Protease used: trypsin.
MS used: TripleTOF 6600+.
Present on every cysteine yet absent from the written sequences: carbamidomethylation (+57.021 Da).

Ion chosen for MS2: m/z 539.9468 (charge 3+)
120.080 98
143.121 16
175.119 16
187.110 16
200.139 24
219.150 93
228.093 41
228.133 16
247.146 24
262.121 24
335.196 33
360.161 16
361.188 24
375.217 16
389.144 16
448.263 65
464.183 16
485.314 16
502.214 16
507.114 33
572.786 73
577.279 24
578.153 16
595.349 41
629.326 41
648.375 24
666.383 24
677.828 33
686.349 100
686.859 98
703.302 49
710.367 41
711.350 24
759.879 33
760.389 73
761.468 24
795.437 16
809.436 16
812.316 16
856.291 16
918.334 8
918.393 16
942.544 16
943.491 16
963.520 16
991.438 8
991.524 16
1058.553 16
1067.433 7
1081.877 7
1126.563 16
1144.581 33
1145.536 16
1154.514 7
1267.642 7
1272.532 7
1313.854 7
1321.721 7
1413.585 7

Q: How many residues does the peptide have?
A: It contains 13 residues.

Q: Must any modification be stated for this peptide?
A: The answer is no.

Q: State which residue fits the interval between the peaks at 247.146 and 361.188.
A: The gap amounts to 114.042; the matching residue is asparagine (N) at residue mass 114.043.

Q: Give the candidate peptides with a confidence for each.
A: VFNISDFEYLSKR (prob. 99%)

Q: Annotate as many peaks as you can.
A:
  686.349 y_11++
  120.080 imm(F)
  219.150 a_2
  572.786 y_9++
  629.326 y_10++
  677.828 y_11-NH3++
  759.879 y_12++
  200.139 internal NI-CO
  247.146 b_2
  262.121 internal FN
  361.188 b_3
  648.375 y_5-H2O
  175.119 y_1
  187.110 y_3-NH3++
  228.133 internal NI
  485.314 y_4-H2O
  795.437 y_6
  1126.563 y_9-H2O

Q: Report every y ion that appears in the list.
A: y1, y6, y9, y10, y11 and y12.

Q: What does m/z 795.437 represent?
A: The peak at m/z 795.437 is assigned to y_6, which represents the last 6 residues (EYLSKR), charge 1+.